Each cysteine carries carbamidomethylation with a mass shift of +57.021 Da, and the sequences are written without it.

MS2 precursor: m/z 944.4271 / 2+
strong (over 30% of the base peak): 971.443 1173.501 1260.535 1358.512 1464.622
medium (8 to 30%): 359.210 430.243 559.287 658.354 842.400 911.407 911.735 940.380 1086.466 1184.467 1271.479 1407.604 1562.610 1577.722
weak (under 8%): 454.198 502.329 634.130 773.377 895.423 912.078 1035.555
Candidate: VLLGFSSDES[+79.9663]DVEASPR (confident, 99%)
Modifications: phosphorylation on S10
Calculated mass: 1886.8299 Da
Intensity explained: 89%
Bonds covered: 10 of 16
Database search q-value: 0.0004
Protein: Inner nuclear membrane protein Man1 (LEMD3, Q9Y2U8)
Residues whose order the peaks leave open: V1-L3, G4-F5, D8-E9, S15-R17
Fragment ions:
y3	359.210
y4	430.243
y5	559.287
y6	658.354
y7	773.377
y8-H3PO4	842.400
precursor-H3PO4^2+	895.423
y8	940.380
y9-H3PO4	971.443
y10-H3PO4	1086.466
y11-H3PO4	1173.501
y10	1184.467
y12-H3PO4	1260.535
y11	1271.479
y12	1358.512
y13-H3PO4	1407.604
y14-H3PO4	1464.622
y14	1562.610
y15-H3PO4	1577.722

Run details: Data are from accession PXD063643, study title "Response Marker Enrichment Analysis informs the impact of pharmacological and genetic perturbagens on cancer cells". The sample under study is from Homo sapiens. Sample details: strain: HL-60; material: acute myeloid leukaemia cell line cells; health: acute myeloid leukaemia; treatment: cytarabine; dose: 2 µM; time: 2 h; extract: phosphopeptide enrichment (TiO2). Peptides were produced with trypsin as the protease. Instrument for these spectra: Q Exactive.